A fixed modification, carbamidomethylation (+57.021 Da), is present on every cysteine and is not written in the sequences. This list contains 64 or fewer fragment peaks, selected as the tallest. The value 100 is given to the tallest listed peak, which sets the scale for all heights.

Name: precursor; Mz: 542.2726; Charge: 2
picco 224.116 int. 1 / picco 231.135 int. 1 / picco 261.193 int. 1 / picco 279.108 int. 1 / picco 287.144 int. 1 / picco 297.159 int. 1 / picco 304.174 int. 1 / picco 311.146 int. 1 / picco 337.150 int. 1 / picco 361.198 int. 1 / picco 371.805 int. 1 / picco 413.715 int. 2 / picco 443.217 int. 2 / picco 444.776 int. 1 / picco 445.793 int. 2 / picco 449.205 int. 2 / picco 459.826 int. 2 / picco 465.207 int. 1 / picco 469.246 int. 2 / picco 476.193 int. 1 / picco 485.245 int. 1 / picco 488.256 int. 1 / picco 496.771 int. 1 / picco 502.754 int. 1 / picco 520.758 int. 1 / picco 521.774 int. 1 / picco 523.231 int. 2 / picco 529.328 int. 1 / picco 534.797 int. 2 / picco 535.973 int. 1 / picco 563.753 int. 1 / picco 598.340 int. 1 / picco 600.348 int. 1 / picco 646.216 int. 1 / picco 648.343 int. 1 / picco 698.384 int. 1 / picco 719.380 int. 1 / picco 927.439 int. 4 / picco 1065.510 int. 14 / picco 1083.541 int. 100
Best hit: RFGVTSTCR, probability 90%
Modifications: only the fixed ones | Molecular formula: C44H74N16O14S | Calculated monoisotopic mass: 1082.5291 Da | Error: +1.4 ppm | Explained intensity: 66% | Protein match: Cysteine desulfurase (BruAb1_0943, Q57DH7) | Position in protein: 379-387 | Measured neutral mass: 1082.531 Da
Ion assignments:
y4	523.231
y8	927.439
b2	304.174
b3	361.198
b6	648.343
parent	1083.541

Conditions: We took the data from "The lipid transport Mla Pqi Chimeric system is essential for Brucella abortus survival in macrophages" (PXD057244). Organism: Brucella abortus. Recorded for this sample: material: cell lysate; extract: Strep-tag affinity pull-down of MpcA (MagStrep XT beads). Enzyme: trypsin. The spectra were recorded on timsTOF Pro.